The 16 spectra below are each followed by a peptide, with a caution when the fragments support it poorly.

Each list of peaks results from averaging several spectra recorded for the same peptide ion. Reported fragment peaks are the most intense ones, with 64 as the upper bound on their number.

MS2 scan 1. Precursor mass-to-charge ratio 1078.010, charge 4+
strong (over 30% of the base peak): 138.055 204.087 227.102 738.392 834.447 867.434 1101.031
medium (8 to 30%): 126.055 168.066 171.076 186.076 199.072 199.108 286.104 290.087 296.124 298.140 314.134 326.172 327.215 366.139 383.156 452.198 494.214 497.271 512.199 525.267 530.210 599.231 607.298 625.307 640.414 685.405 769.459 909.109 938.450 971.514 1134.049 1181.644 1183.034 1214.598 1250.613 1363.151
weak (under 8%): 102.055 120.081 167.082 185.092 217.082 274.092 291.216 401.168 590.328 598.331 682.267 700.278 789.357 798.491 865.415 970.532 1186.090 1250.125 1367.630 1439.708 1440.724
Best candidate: (itraq4)-S(ph)ISLLEPSESESTPEAGGLPEVFSSDEEPLHPFSQLSR - 85% or something unlisted - 15%
Formula: C182[13C]3H287N45[15N]O70P
Calculated mass: 4308.0121 Da
Cleavages seen: 13 of 37
Order taken from the database: S1-L4, P7-T13, P14-E15, G18-L19, P20-V22, F23-E28, P29-L30, P32-F33, S34-R38
Peak labels:
102.055: E immonium
120.081: F immonium
167.082: int. PS-H2O
185.092: int. PS
199.072: int. SE-H2O
199.108: int. TP
217.082: int. SE
227.102: int. EP
296.124: int. EPS-H2O
298.140: int. PEA
314.134: int. EPS
326.172: int. PEV
327.215: b(2)-H3PO4
401.168: int. PSES
494.214: b(3)-H2O
525.267: int. PEAGGL
530.210: int. PSESE
590.328: y(5)
607.298: b(4)-H2O
625.307: b(4)
640.414: b(5)-H3PO4
738.392: b(5)
769.459: b(6)-H3PO4
834.447: y(7)
867.434: b(6)
909.109: y(25)³⁺
938.450: y(16)²⁺
971.514: y(8)
1101.031: y(19)²⁺
1181.644: y(10)
1186.090: y(21)²⁺
1214.598: y(22)²⁺
1250.125: y(23)²⁺
1250.613: y(23)²⁺ 13C
1363.151: y(25)²⁺

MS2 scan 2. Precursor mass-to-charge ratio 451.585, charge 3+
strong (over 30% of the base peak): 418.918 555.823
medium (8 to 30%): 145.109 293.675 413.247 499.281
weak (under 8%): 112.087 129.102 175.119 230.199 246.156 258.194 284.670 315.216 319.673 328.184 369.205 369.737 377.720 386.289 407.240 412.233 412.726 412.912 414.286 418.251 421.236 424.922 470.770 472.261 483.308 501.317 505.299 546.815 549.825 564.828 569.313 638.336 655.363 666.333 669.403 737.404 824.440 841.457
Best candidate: (itraq4)-NPGVK(itraq4)RS(ph)AR - 99%
Formula: C48[13C]6H98N19[15N]2O17P
Calculated mass: 1351.7329 Da
Cleavages seen: 5 of 8
Order taken from the database: N1-P2, K5-S7
Peak labels:
112.087: R-NH3 immonium
145.109: cleaved tag
175.119: y(1)
246.156: y(2)
412.233: y(5)-H2O²⁺
412.726: y(5)-NH3²⁺
418.918: p-H3PO4³⁺
421.236: y(5)²⁺
470.770: y(6)²⁺
499.281: y(7)²⁺
505.299: b(7)-H3PO4²⁺
824.440: y(5)-NH3
841.457: y(5)

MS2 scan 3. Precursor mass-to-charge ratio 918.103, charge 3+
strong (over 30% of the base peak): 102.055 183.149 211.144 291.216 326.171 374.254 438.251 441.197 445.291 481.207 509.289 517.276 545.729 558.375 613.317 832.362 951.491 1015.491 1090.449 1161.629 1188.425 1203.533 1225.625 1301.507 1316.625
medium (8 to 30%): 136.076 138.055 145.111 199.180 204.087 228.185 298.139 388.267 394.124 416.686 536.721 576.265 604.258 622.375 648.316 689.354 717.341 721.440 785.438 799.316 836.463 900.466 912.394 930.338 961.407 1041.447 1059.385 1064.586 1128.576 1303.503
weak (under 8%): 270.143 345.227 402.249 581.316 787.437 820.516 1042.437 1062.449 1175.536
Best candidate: (itraq4)-SLGDMS(ph)DEELLLPIDDYLAM(ox)K(itraq4) - 99%
Formula: C111[13C]6H191N24[15N]2O43PS2
Calculated mass: 2751.2879 Da
Cleavages seen: 17 of 20
Order taken from the database: S1-L2, S6-D7
Peak labels:
102.055: E immonium
136.076: Y immonium
145.111: cleaved tag
183.149: int. LP-CO
211.144: int. LP
291.216: y(1)
326.171: int. PID
345.227: b(2)
374.254: a(3)
394.124: int. DDY
402.249: b(3)
438.251: y(2)
441.197: int. PIDD
445.291: y(3)-CH4SO
509.289: y(3)
517.276: b(4)
558.375: y(4)-CH4SO
581.316: y(9)-CH4SO²⁺
604.258: int. PIDDY
613.317: y(9)²⁺
622.375: y(4)
648.316: b(5)
717.341: b(6)-H3PO4
721.440: y(5)-CH4SO
785.438: y(5)
832.362: b(7)-H3PO4
836.463: y(6)-CH4SO
900.466: y(6)
930.338: b(7)
951.491: y(7)-CH4SO
961.407: b(8)-H3PO4
1015.491: y(7)
1059.385: b(8)
1064.586: y(8)-CH4SO
1090.449: b(9)-H3PO4
1128.576: y(8)
1161.629: y(9)-CH4SO
1188.425: b(9)
1203.533: b(10)-H3PO4
1225.625: y(9)
1301.507: b(10)
1316.625: b(11)-H3PO4

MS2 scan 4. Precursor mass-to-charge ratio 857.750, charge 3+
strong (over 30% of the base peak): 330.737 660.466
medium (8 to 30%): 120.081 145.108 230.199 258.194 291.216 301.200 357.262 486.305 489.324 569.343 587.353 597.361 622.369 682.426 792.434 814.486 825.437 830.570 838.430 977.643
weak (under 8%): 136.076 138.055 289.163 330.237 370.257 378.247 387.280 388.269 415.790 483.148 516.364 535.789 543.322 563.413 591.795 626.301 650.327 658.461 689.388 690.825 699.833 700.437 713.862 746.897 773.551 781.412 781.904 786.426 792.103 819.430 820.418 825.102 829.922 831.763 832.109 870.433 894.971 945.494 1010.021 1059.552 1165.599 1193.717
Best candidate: (itraq4)-IVETINS(ph)DS(ph)DSEFGIPK(itraq4)K(itraq4) - 95%
Formula: C98[13C]9H177N24[15N]3O41P2
Calculated mass: 2570.2284 Da
Cleavages seen: 13 of 17
Order taken from the database: S7-D10, S11-E12
Peak labels:
120.081: F immonium
145.108: cleaved tag
230.199: a(1)
258.194: b(1)
291.216: y(1)
330.737: y(3)²⁺
357.262: b(2)
370.257: int. PK(itraq4)
387.280: y(4)²⁺
415.790: y(5)²⁺
486.305: b(3)
489.324: y(6)²⁺
563.413: y(2)
569.343: b(4)-H2O
587.353: b(4)
597.361: y(8)²⁺
660.466: y(3)
682.426: b(5)-H2O
689.388: y(10)-H3PO4²⁺
700.437: b(5)
746.897: y(11)-H3PO4²⁺
773.551: y(4)
814.486: b(6)
830.570: y(5)
977.643: y(6)
1193.717: y(8)

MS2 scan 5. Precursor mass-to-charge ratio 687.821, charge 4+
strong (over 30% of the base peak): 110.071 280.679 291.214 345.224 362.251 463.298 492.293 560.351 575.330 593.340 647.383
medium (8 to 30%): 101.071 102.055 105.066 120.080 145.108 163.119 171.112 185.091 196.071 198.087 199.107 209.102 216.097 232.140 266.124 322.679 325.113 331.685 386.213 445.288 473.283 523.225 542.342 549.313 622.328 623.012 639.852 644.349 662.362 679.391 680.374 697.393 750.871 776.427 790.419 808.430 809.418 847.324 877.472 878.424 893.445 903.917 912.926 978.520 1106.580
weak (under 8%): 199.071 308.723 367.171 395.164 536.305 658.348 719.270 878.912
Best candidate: (itraq4)-SLFTSQSS(ph)GEGEAHQTTESPTAK(itraq4) - 70% or (itraq4)-SLFTSQS(ph)SGEGEAHQTTESPTAK(itraq4) - 25%
The fragments leave the site open.
Peak labels, taking the likeliest candidate:
101.071: Q immonium
102.055: E immonium
110.071: H immonium
120.080: F immonium
145.108: cleaved tag
171.112: int. PT-CO
185.091: int. SP
198.087: int. SQ-H2O
199.107: int. PT
209.102: int. AH
216.097: int. SQ
232.140: b(1)
266.124: int. HQ
280.679: y(4)²⁺
291.214: y(1)
345.224: b(2)
362.251: y(2)
367.171: int. HQT
395.164: int. GEAH
445.288: y(3)-H2O
463.298: y(3)
492.293: b(3)
542.342: y(4)-H2O
560.351: y(4)
575.330: b(4)-H2O
593.340: b(4)
622.328: y(10)²⁺
647.383: y(5)
662.362: b(5)-H2O
680.374: b(5)
750.871: y(13)²⁺
776.427: y(6)
790.419: b(6)-H2O
808.430: b(6)
877.472: y(7)
978.520: y(8)
1106.580: y(9)

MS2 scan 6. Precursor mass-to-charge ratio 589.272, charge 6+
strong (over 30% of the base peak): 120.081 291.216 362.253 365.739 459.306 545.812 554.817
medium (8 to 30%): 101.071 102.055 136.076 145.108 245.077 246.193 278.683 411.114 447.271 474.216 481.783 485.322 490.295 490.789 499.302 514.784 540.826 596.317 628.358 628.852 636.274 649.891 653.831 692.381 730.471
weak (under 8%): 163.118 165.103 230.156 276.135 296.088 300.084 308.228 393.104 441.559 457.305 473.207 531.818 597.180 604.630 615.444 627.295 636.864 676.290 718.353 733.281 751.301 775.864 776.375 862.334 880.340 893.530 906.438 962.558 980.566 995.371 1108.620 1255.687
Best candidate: (itraq4)-K(itraq4)VVDYSQFQES(ph)DDADEDYGRDSGPPAK(itraq4) - 99%
Formula: C140[13C]9H225N37[15N]3O57P
Calculated mass: 3529.5888 Da
Cleavages seen: 16 of 26
Order taken from the database: K1-V3, E10-A14, G19-G23
Peak labels:
101.071: Q immonium
102.055: E immonium
120.081: F immonium
136.076: Y immonium
145.108: cleaved tag
230.156: y(3)²⁺
245.077: int. DE
276.135: int. QF
278.683: y(4)²⁺
291.216: y(1)
308.228: b(3)²⁺
362.253: y(2)
365.739: b(4)²⁺
447.271: b(5)²⁺
459.306: y(3)
481.783: b(6)-H2O²⁺
490.789: b(6)²⁺
514.784: y(9)²⁺
545.812: b(7)-H2O²⁺
554.817: b(7)²⁺
596.317: y(10)²⁺
615.444: b(3)
628.358: b(8)²⁺
628.852: b(8)²⁺ 13C
653.831: y(11)²⁺
692.381: b(9)²⁺
718.353: y(12)²⁺
730.471: b(4)
775.864: y(13)²⁺
776.375: y(13)²⁺ 13C
893.530: b(5)
906.438: b(13)-H3PO4²⁺
962.558: b(6)-H2O
980.566: b(6)
1108.620: b(7)
1255.687: b(8)

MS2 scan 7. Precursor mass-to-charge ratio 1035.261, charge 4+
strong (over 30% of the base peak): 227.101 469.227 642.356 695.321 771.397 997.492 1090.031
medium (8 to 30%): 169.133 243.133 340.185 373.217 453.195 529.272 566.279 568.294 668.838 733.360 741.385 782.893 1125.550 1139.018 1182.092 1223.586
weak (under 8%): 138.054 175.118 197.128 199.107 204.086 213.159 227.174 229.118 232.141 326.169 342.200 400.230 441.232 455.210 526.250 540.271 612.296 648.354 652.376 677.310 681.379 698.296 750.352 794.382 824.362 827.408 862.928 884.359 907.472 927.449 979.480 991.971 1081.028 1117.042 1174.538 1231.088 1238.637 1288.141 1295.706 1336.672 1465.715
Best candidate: (itraq4)-SPAELEPEPELEVLLAPVEEAGDADEGTVTRPLS(ph)PTR - 98%
Formula: C173[13C]3H286N44[15N]O67P
Calculated mass: 4137.0164 Da
Cleavages seen: 15 of 36
Order taken from the database: P2-A3, P7-E8, P9-E10, V13-L14, P17-R31, P32-S34, P35-T36
Peak labels:
169.133: int. PV-CO
175.118: y(1)
197.128: int. PV
199.107: int. PT
213.159: int. VL
227.101: int. EP
227.174: int. LL
229.118: int. EV
232.141: b(1)
243.133: int. EL
326.169: int. PVE
340.185: int. LEP
342.200: int. LEV
373.217: y(3)
400.230: b(3)
453.195: int. EPEP
455.210: int. PVEE
469.227: int. ELEP
526.250: int. PVEEA
529.272: b(4)
540.271: int. PAELE
566.279: int. PEPEL
568.294: int. PELEV
642.356: b(5)
648.354: y(12)-H3PO4²⁺
652.376: y(6)-H3PO4
681.379: int. PELEVL
695.321: int. PEPELE
741.385: y(14)-H3PO4²⁺
750.352: y(6)
771.397: b(6)
827.408: y(16)-H3PO4²⁺
862.928: y(17)-H3PO4²⁺
927.449: y(18)-H3PO4²⁺
979.480: b(8)-H2O
991.971: y(19)-H3PO4²⁺
997.492: b(8)
1090.031: y(21)-H3PO4²⁺
1125.550: y(22)-H3PO4²⁺
1139.018: y(21)²⁺
1174.538: y(22)²⁺
1182.092: y(23)-H3PO4²⁺
1223.586: b(10)
1231.088: y(23)²⁺
1238.637: y(24)-H3PO4²⁺
1295.706: y(12)-H3PO4
1336.672: b(11)
1465.715: b(12)

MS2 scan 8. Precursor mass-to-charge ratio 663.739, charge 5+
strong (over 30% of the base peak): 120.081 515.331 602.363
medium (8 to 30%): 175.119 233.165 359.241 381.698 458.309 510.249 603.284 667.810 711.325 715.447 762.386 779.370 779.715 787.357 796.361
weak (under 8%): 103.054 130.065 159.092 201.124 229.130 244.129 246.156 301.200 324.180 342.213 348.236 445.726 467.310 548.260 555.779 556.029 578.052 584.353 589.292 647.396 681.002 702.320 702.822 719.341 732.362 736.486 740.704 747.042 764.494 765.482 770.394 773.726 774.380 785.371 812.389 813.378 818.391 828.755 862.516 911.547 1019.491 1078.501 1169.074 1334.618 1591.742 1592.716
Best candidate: (itraq4)-DK(itraq4)DDQEWESTS(ph)PPK(itraq4)PTVFISGVIAR - 70% or (itraq4)-DK(itraq4)DDQEWES(ph)TSPPK(itraq4)PTVFISGVIAR - 10% or (itraq4)-DK(itraq4)DDQEWEST(ph)SPPK(itraq4)PTVFISGVIAR - 10%
The fragments leave the site open.
Peak labels, taking the likeliest candidate:
120.081: F immonium
159.092: W immonium
175.119: y(1)
201.124: int. TV
229.130: y(2)-NH3
244.129: int. SGV
246.156: y(2)
342.213: y(3)-NH3
359.241: y(3)
381.698: b(4)²⁺
445.726: b(5)²⁺
458.309: y(4)
467.310: int. PPK(itraq4)
510.249: b(6)²⁺
515.331: y(5)
584.353: y(6)-H2O
602.363: y(6)
603.284: b(7)²⁺
667.810: b(8)²⁺
702.320: b(9)-H2O²⁺
702.822: b(9)-H2O²⁺ 13C
711.325: b(9)²⁺
715.447: y(7)
719.341: b(14)³⁺
762.386: b(4)
785.371: b(16)³⁺
796.361: b(11)-H3PO4²⁺
818.391: b(17)³⁺
862.516: y(8)
1019.491: b(6)
1078.501: b(14)²⁺
1334.618: b(8)

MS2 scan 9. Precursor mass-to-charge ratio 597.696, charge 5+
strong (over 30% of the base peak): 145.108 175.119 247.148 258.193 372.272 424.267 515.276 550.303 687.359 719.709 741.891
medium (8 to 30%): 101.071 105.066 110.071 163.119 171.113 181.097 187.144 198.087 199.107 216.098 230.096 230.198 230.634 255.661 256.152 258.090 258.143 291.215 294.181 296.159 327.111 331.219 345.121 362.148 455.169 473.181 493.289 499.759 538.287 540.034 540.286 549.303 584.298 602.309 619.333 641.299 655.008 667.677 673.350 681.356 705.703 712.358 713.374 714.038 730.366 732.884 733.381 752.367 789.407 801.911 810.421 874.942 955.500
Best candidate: (itraq4)-IPC(cam)SQPPTIEHGSINLPRS(ph)SEERR - 45% or (itraq4)-IPC(cam)SQPPTIEHGSINLPRSS(ph)EERR - 35% or (itraq4)-IPC(cam)SQPPTIEHGS(ph)INLPRSSEERR - 5%
The fragments leave the site open.
Peak labels, taking the likeliest candidate:
101.071: Q immonium
110.071: H immonium
145.108: cleaved tag
175.119: y(1)
230.198: a(1)
230.634: y(3)²⁺
258.143: int. GSI
258.193: b(1)
296.159: int. PPT
327.111: int. PC(cam)S-H2O
331.219: y(2)
345.121: int. PC(cam)S
473.181: int. PC(cam)SQ
499.759: y(8)-H3PO4²⁺
515.276: b(3)
538.287: int. PPTIE
584.298: b(4)-H2O
602.309: b(4)
712.358: b(5)-H2O
713.374: y(12)-H3PO4²⁺
730.366: b(5)
741.891: y(13)-H3PO4²⁺
752.367: y(19)³⁺
874.942: y(15)-H3PO4²⁺

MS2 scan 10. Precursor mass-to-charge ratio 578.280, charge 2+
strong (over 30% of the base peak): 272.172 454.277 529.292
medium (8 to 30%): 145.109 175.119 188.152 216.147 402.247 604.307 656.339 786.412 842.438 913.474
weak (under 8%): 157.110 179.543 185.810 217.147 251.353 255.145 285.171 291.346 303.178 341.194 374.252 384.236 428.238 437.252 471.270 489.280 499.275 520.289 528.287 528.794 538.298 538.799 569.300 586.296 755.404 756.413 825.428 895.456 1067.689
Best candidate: (itraq4)-ASVSDLS(ph)PR - 99%
Formula: C42[13C]3H79N13[15N]O19P
Calculated mass: 1154.5455 Da
Cleavages seen: 7 of 8
Order taken from the database: L6-S7
Peak labels:
145.109: cleaved tag
157.110: y(1)-H2O
175.119: y(1)
188.152: a(1)
216.147: b(1)
217.147: b(1) 13C
255.145: y(2)-NH3
272.172: y(2)
285.171: b(2)-H2O
303.178: b(2)
341.194: y(3)-H3PO4
374.252: a(3)
384.236: b(3)-H2O
402.247: b(3)
454.277: y(4)-H3PO4
471.270: b(4)-H2O
489.280: b(4)
529.292: p-H3PO4²⁺
569.300: y(5)-H3PO4
586.296: b(5)-H2O
604.307: b(5)
656.339: y(6)-H3PO4
755.404: y(7)-H3PO4
786.412: b(7)-H3PO4
842.438: y(8)-H3PO4

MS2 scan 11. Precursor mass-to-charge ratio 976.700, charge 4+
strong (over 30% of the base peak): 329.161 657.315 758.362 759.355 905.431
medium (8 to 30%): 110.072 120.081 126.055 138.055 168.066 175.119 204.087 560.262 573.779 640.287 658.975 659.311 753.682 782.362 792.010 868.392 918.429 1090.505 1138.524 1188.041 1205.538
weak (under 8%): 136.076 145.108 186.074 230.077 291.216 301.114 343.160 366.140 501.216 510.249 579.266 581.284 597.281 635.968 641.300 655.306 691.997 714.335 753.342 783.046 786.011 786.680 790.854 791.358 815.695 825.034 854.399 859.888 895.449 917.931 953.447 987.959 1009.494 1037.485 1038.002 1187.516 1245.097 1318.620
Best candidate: (itraq4)-MSFASNLNHYGMTHVAS(ph)VSDVLLDNAFTPPC(cam)QR - 85% or (itraq4)-MSFASNLNHYGMTHVASVS(ph)DVLLDNAFTPPC(cam)QR - 10%
The fragments leave the site open.
Formula: C163[13C]3H256N46[15N]O54PS3
Calculated mass: 3902.7702 Da
Cleavages seen: 20 of 32
Order taken from the database: M1-F3, S5-N6, G11-H14, S17-D20, N25-A26, P30-Q32
Peak labels, taking the likeliest candidate:
110.072: H immonium
120.081: F immonium
136.076: Y immonium
145.108: cleaved tag
175.119: y(1)
230.077: int. DN
301.114: int. DNA
329.161: y(5)²⁺
343.160: int. LDN
510.249: b(3)
560.262: y(4)
573.779: b(9)²⁺
579.266: b(14)³⁺
581.284: b(4)
635.968: b(16)³⁺
640.287: y(5)-NH3
641.300: y(5)-NH3 13C
655.306: b(10)²⁺
657.315: y(5)
758.362: y(6)
782.362: b(6)
790.854: b(13)-H2O²⁺
791.358: b(13)-NH3²⁺
792.010: b(20)³⁺
825.034: b(21)³⁺
859.888: b(14)-NH3²⁺
868.392: b(14)²⁺
895.449: b(7)
905.431: y(7)
917.931: b(15)²⁺
918.429: b(15)²⁺ 13C
953.447: b(16)²⁺
987.959: b(17)-H3PO4²⁺
1009.494: b(8)
1037.485: b(18)-H3PO4²⁺
1038.002: b(18)-H3PO4²⁺ 13C
1090.505: y(9)
1138.524: b(20)-H3PO4²⁺
1187.516: b(20)²⁺
1205.538: y(10)
1318.620: y(11)

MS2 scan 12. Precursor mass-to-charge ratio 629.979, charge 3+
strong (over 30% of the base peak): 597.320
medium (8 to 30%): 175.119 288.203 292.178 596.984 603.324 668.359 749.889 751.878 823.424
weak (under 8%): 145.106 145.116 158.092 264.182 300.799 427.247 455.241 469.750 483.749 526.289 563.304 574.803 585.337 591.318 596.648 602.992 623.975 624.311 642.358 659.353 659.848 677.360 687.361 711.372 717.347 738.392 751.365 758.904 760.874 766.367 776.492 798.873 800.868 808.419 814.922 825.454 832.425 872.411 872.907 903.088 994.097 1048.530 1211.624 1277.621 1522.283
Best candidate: (itraq4)-FYPNSGRLS(ph)GPAELR - 95%
Formula: C78[13C]3H127N23[15N]O26P
Calculated mass: 1886.9162 Da
Cleavages seen: 7 of 14
Order taken from the database: P3-R7, L8-S9, P11-E13
Peak labels:
145.106: cleaved tag
158.092: y(1)-NH3
175.119: y(1)
264.182: a(1)
288.203: y(2)
292.178: b(1)
427.247: a(2)
455.241: b(2)
483.749: b(7)²⁺
574.803: b(9)-H3PO4²⁺
585.337: y(5)
597.320: p-H3PO4³⁺
623.975: p-H2O³⁺
642.358: y(6)
668.359: y(13)-H3PO4²⁺
687.361: b(12)-H3PO4²⁺
711.372: y(7)-H3PO4
717.347: y(13)²⁺
749.889: y(14)-H3PO4²⁺
751.878: b(13)-H3PO4²⁺
798.873: y(14)²⁺
800.868: b(13)²⁺
808.419: b(14)-H3PO4²⁺

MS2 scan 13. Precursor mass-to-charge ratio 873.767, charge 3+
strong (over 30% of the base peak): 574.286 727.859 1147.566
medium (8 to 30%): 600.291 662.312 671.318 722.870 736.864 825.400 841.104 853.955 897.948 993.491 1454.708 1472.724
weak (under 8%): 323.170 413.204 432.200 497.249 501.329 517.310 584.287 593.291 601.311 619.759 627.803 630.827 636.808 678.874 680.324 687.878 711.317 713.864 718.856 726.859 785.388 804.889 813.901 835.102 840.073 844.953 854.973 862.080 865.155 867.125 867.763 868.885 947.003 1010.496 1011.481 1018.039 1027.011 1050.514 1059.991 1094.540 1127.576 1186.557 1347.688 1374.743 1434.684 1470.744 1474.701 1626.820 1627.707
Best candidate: (itraq4)-LSRPSY(ph)GSISSLPGPAPQPAPC(cam)R - 70% or (itraq4)-LSRPSYGS(ph)ISSLPGPAPQPAPC(cam)R - 20% or (itraq4)-LSRPS(ph)YGSISSLPGPAPQPAPC(cam)R - 5%
The fragments leave the site open.
Peak labels, taking the likeliest candidate:
323.170: int. PQP
413.204: y(7)²⁺
432.200: y(3)
497.249: y(9)²⁺
501.329: b(3)
574.286: y(11)²⁺
584.287: b(9)-H2O²⁺
593.291: b(9)²⁺
600.291: y(5)
627.803: b(10)-H2O²⁺
630.827: y(12)²⁺
636.808: b(10)²⁺
671.318: b(11)-H2O²⁺
680.324: b(11)²⁺
711.317: y(6)-NH3
727.859: b(12)-H2O²⁺
736.864: b(12)²⁺
785.388: b(13)²⁺
804.889: b(14)-H2O²⁺
813.901: b(14)²⁺
825.400: y(7)
841.104: p-H3PO4³⁺
867.763: p-H2O³⁺
897.948: b(16)²⁺
993.491: y(9)
1010.496: b(18)²⁺
1050.514: y(10)
1059.991: y(20)²⁺
1094.540: b(20)²⁺
1147.566: y(11)
1347.688: y(13)
1454.708: b(12)-H2O
1472.724: b(12)

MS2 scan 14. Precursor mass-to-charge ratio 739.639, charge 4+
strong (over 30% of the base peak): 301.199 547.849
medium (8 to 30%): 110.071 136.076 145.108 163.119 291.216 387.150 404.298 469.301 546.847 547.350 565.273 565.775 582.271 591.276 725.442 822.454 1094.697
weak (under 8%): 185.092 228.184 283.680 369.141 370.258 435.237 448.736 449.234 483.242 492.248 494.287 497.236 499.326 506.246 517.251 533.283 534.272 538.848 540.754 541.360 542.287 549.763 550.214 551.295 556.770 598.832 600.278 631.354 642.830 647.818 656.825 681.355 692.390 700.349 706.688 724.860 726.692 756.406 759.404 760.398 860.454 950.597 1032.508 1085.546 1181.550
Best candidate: (itraq4)-VRS(ph)PPSYSTLYPSSDPK(itraq4)PSHLK(itraq4) - 90%
Formula: C122[13C]9H208N32[15N]3O40P
Calculated mass: 2954.5268 Da
Cleavages seen: 12 of 21
Order taken from the database: V1-Y7, S13-D15, P18-S19
Peak labels:
110.071: H immonium
136.076: Y immonium
145.108: cleaved tag
185.092: int. PS
283.680: b(4)-H3PO4²⁺
291.216: y(1)
370.258: int. PK(itraq4)
387.150: int. PSSD
404.298: y(2)
435.237: int. PSHL
469.301: b(3)-H3PO4
494.287: y(11)³⁺
497.236: b(7)-H2O²⁺
499.326: y(6)²⁺
506.246: b(7)²⁺
538.848: y(7)-H2O²⁺
540.754: b(8)-H2O²⁺
541.360: y(3)
547.849: y(7)²⁺
549.763: b(8)²⁺
551.295: b(9)-H3PO4²⁺
591.276: b(9)-H2O²⁺
600.278: b(9)²⁺
647.818: b(10)-H2O²⁺
656.825: b(10)²⁺
692.390: y(10)²⁺
725.442: y(5)
756.406: int. PSSDPK(itraq4)
822.454: y(12)²⁺
1094.697: y(7)
1181.550: b(9)-H2O

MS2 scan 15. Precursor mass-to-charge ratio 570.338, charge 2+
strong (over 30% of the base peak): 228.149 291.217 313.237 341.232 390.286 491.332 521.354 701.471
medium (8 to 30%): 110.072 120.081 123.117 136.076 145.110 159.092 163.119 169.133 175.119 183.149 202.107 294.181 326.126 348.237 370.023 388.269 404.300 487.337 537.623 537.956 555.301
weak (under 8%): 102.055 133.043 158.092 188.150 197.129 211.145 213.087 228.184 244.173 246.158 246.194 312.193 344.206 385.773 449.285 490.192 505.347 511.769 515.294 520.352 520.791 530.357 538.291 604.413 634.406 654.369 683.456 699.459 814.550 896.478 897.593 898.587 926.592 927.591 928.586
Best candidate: (itraq4)-T(ph)IPITVK(itraq4) - 99%
Formula: C44[13C]6H91N10[15N]2O15P
Calculated mass: 1138.6606 Da
Cleavages seen: 6 of 6
Order taken from the database: none
Peak labels:
145.110: cleaved tag
183.149: int. IP-CO
211.145: int. IP
291.217: y(1)
294.181: int. PIT-H2O
312.193: int. PIT
326.126: b(1)
341.232: b(2)-H3PO4
390.286: y(2)
491.332: y(3)
521.354: p-H3PO4²⁺
604.413: y(4)
683.456: y(5)-H2O
701.471: y(5)
814.550: y(6)

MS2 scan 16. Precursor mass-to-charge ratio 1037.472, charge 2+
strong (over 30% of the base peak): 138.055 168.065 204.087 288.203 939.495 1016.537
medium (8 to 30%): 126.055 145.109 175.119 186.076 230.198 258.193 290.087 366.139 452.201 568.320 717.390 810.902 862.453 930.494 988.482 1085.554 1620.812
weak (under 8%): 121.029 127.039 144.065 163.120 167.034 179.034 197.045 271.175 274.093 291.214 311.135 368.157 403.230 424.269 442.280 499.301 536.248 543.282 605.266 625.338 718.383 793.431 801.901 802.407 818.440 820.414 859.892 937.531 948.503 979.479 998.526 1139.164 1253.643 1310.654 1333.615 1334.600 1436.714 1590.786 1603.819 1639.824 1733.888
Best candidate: (itraq4)-LPSGS(ph)GPAS(ph)PTTGSAVDIR - 98%
Formula: C78[13C]3H138N23[15N]O35P2
Calculated mass: 2072.9303 Da
Cleavages seen: 9 of 18
Order taken from the database: P2-S3, S5-S9, P10-T11, G13-V16
Peak labels:
145.109: cleaved tag
175.119: y(1)
230.198: a(1)
258.193: b(1)
271.175: y(2)-NH3
288.203: y(2)
403.230: y(3)
424.269: b(3)-H2O
442.280: b(3)
499.301: b(4)
543.282: y(11)-H3PO4²⁺
568.320: b(5)-H3PO4
625.338: b(6)-H3PO4
717.390: y(7)
718.383: y(7) 13C
793.431: b(8)-H3PO4
818.440: y(8)
859.892: y(18)-H3PO4²⁺
988.482: p-H3PO4²⁺
998.526: y(10)-H2O
1016.537: y(10)
1085.554: y(11)-H3PO4
1253.643: y(13)-H3PO4
1333.615: y(13)-H2O
1334.600: y(13)-NH3

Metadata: The sample analysed here came from Mus musculus. Tandem mass spectra were obtained by HCD.